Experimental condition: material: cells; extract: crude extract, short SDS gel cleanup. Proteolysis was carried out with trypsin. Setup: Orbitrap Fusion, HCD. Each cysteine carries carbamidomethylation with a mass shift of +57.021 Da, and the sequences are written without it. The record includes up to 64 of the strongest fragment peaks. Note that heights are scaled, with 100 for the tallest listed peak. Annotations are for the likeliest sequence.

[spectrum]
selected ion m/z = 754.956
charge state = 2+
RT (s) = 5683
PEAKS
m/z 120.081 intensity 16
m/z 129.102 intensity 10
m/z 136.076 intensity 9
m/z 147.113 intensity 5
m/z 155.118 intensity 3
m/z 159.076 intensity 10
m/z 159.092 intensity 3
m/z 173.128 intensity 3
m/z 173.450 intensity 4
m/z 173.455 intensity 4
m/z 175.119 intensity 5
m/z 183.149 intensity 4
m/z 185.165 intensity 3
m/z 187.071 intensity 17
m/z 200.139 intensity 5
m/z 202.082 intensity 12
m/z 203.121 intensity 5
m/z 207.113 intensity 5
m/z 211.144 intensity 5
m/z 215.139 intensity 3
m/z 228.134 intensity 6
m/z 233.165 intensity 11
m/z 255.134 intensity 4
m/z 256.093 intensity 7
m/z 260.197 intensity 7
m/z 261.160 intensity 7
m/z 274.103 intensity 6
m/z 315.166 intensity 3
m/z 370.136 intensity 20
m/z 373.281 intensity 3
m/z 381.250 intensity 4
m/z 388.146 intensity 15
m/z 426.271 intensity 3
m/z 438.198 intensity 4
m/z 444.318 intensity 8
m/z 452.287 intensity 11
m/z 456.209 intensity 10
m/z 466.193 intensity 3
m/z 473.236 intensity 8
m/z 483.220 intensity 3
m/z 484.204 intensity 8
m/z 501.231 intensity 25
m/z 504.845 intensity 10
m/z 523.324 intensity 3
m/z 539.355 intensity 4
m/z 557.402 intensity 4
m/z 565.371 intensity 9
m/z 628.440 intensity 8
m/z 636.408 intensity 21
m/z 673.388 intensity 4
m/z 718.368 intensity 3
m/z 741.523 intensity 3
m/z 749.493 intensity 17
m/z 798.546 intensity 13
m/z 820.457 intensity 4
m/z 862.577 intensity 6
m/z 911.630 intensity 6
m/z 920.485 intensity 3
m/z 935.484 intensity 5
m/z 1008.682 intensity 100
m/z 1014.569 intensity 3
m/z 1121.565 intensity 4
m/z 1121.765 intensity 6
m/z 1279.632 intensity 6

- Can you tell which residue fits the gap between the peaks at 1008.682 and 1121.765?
  gap=113.083; residue=leucine or isoleucine (L/I); residue mass=113.084

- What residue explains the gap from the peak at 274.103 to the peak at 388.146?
  Measured gap 114.043 versus residue mass 114.043: a match to asparagine (N).

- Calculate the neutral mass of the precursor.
  The neutral mass is 1507.897 Da, from (m/z − 1.00728) × 2.

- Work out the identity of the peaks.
  - 147.113: y1 +K
- 260.197: y2 +L
- 373.281: y3 +I
- 444.318: y4 +A
- 557.402: y5 +I
- 628.440: y6 +A
- 741.523: y7 +L
- 798.546: y8 +G
- 911.630: y9 +L
- 1008.682: y10 +P
- 504.845: y10^2
- 1121.765: y11 +L
- 187.071: b2 +DA
- 274.103: b3 +S
- 388.146: b4 +N
- 501.231: b5 +L
- 129.102: y1-H2O
- 256.093: b3-H2O
- 370.136: b4-H2O
- 483.220: b5-H2O
- 484.204: b5-NH3
- 935.484: b10-NH3
- 159.076: a2
- 473.236: a5
- 183.149: LP-CO internal
- 200.139: NL-CO internal
- 202.082: SN internal
- 211.144: LP internal
- 228.134: NL internal
- 315.166: SNL internal
- 381.250: LPLG internal
- 452.287: PLGLA internal
- 565.371: PLGLAI internal

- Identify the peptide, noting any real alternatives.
  DASNLPLGLAIAILK (confidence 0.99)

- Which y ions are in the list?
  y1, y2, y3, y4, y5, y6, y7, y8, y9, y10 and y11.

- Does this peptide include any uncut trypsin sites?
  Missed cleavages: none.

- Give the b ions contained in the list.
  b2, b3, b4 and b5.